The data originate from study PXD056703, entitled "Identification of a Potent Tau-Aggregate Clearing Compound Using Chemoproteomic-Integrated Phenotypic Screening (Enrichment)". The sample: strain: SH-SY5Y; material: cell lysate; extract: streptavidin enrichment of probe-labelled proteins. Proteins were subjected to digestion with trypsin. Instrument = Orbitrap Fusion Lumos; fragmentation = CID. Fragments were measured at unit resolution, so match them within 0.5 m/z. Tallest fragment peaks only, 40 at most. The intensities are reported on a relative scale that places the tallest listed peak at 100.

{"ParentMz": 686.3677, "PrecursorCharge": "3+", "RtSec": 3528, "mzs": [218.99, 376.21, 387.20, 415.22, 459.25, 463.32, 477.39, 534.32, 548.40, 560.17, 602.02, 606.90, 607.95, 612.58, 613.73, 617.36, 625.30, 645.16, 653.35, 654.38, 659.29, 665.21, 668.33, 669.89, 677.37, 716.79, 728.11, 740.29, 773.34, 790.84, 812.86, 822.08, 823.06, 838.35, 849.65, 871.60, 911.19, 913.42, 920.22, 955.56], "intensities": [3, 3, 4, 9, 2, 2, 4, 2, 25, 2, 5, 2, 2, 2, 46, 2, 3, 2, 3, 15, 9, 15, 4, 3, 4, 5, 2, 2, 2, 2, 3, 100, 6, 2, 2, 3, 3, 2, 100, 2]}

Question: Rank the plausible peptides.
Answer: M(ox)APVPLDDSNRPASLTK(tmt) (0.99)

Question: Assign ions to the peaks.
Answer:
b2+	218.99
y1+	376.21
a4+	387.20
b4+	415.22
y2+	477.39
y13+++	548.40
y9++	602.02
b11++	606.90
y15+++	613.73
b6+	625.30
y10++	659.29
y4+	677.37
y11++	716.79
b7+	740.29
b15++	790.84
y13-H2O++	812.86
y13++	822.08
y14++	871.60
y15++	920.22

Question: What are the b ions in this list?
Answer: b2, b4, b6, b7, b11 and b15.

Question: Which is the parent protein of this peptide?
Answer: Bcl-2-associated transcription factor 1 (BCLAF1, Q9NYF8), residues 551 to 567.

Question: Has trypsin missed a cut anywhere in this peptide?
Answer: No site was missed.